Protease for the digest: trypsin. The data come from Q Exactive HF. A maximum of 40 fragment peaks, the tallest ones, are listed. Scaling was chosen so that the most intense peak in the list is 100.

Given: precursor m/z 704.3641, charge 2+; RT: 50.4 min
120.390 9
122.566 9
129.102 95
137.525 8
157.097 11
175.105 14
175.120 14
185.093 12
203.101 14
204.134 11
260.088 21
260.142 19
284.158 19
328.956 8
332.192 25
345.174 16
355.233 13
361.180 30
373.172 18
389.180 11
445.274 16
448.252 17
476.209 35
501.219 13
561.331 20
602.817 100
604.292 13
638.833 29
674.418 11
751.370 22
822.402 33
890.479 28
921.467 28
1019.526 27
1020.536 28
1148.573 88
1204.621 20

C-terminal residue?
Arginine [R].

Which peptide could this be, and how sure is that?
MKEESEIISVSR (99%)

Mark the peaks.
175.120  y1+
260.142  b2+
389.180  b3+
448.252  y4+
561.331  y5+
638.833  y11++
674.418  y6+
890.479  y8+
1019.526  y9+
1020.536  y9+ iso1
1148.573  y10+